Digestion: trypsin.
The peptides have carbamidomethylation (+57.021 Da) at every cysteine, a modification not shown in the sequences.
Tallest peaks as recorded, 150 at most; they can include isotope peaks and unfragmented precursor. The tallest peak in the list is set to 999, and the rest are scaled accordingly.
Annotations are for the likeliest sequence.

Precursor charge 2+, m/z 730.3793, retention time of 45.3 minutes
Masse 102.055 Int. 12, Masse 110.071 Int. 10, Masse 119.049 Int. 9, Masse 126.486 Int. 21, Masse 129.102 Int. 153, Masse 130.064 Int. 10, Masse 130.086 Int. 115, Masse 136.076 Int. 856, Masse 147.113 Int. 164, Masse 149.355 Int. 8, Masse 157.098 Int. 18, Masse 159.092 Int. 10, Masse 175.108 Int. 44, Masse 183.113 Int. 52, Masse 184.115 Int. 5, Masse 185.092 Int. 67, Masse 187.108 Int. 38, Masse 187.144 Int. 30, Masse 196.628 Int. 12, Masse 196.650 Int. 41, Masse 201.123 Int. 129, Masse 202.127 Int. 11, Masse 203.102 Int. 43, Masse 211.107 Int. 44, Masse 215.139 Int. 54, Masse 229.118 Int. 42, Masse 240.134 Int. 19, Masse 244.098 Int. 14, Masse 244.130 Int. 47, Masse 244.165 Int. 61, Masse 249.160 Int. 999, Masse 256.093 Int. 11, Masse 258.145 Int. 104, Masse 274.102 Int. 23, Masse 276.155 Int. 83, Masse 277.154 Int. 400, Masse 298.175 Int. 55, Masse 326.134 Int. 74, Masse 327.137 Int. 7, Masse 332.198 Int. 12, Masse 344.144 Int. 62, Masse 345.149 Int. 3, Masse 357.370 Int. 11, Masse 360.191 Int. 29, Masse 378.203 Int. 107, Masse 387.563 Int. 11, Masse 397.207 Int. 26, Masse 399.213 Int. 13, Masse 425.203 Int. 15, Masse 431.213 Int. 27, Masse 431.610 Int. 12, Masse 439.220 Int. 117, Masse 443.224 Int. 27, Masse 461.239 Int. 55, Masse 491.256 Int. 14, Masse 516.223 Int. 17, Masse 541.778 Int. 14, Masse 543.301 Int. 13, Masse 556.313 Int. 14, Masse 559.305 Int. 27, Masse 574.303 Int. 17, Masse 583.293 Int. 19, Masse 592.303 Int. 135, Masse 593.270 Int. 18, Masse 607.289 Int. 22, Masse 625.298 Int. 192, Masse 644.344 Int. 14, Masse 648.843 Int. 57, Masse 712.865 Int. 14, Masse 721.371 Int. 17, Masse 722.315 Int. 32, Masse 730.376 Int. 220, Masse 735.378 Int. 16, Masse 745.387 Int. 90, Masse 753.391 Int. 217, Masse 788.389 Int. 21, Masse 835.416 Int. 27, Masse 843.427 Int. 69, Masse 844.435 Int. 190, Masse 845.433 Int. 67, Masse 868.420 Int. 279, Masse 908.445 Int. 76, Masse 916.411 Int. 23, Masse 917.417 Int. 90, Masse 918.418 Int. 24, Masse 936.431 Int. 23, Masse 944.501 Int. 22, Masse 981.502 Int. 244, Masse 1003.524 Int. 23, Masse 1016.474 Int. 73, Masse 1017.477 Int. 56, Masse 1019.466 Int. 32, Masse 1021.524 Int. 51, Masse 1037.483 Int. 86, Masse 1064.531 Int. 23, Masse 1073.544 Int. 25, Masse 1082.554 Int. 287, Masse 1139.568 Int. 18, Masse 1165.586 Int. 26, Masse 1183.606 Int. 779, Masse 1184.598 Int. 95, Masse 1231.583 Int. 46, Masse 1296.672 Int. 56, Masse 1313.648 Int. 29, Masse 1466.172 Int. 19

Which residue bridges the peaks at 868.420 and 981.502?
Difference 113.082, in line with leucine or isoleucine (L/I) (residue mass 113.084).

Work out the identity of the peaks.
immonium E 102.06
y1-H2O 129.10
y1-NH3 130.09
immonium Y 136.08
y1 147.11
immonium W 159.09
internal-TT-CO 175.11
internal-TT-H2O 185.09
internal-LT-CO 187.14
internal-LD-CO 201.12
internal-LD-CO iso1 202.13
internal-TT 203.10
internal-LT 215.14
internal-LD 229.12
internal-DK 244.13
a2 249.16
y2-H2O 258.15
y2 276.16
b2 277.15
b3-H2O 360.19
b3 378.20
internal-TTLD 431.21
y3 439.22
b4-H2O 461.24
y7++ 491.26
y8++ 541.78
y9-H2O++ 583.29
y9++ 592.30
internal-DKWY 593.27
y4-H2O 607.29
y4 625.30
y10++ 648.84
p-H2O++ 721.37
p++ 730.38
y5-H2O 735.38
y5 753.39
y6 868.42
y7 981.50
b8-H2O 1003.52
b8 1021.52
y8-H2O 1064.53
y8 1082.55
y9-H2O 1165.59
y9 1183.61
y10 1296.67
b10 1313.65

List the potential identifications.
YLTTLDKWYEK
Probability: 0.99

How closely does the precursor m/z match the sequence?
Error +3.1 ppm vs. calculated m/z 730.3770.

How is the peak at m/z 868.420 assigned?
m/z 868.420 is y6: the last 6 residues (DKWYEK), charge 1+.